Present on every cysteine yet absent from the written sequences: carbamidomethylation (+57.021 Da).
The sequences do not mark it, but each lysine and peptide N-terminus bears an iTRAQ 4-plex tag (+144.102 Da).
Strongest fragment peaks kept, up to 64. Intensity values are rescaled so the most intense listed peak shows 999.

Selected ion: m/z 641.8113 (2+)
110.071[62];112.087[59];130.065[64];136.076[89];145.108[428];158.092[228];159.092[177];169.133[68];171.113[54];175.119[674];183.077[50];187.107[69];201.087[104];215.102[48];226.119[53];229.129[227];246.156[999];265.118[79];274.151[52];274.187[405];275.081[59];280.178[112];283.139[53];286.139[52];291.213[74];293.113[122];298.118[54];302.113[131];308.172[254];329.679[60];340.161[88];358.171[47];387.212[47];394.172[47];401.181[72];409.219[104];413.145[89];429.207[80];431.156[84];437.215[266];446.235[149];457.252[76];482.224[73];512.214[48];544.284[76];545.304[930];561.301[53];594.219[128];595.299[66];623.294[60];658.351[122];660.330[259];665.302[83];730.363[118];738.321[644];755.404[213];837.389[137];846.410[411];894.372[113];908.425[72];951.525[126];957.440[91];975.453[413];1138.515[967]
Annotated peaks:
| m/z | ion |
|---|---|
| 175.119 | y1 |
| 246.156 | y2 |
| 446.235 | y4 |
| 545.304 | y5 |
| 660.330 | y6 |
| 846.410 | y7 |
| 975.453 | y8 |
| 308.172 | b1 |
| 437.215 | b2 |
| 623.294 | b3 |
| 738.321 | b4 |
| 837.389 | b5 |
| 908.425 | b6 |
| 158.092 | y1-NH3 |
| 229.129 | y2-NH3 |
| 358.171 | y3-NH3 |
| 429.207 | y4-NH3 |
| 957.440 | y8-H2O |
| 280.178 | a1 |
| 409.219 | a2 |
| 595.299 | a3 |
| 171.113 | internal VA |
| 183.077 | internal AE-H2O |
| 187.107 | internal DV-CO |
| 201.087 | internal AE |
| 215.102 | internal DV |
| 286.139 | internal DVA |
| 302.113 | internal WD |
| 401.181 | internal WDV |
| 413.145 | internal EWD-H2O |
| 431.156 | internal EWD |
| 112.087 | imm R-NH3 |
| 136.076 | imm Y |
| 159.092 | imm W |
| 145.108 | tag ion |
Candidates: {"YEWDVAEAR": "99%"}
PTMs: only the fixed ones; Error: -2.4 ppm; Share of listed intensity explained: 68%; Bonds covered: 8 of 8; Taxon: Mus musculus; Observed mass: 1281.608 Da; Residues whose order the peaks leave open: none

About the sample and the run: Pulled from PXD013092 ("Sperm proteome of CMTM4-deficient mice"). The biological material was derived from Mus musculus. Experimental condition: material: sperm; itraq mix: Cmtm4 knockout and wild type. The protease used was trypsin. Spectra were acquired on Q Exactive.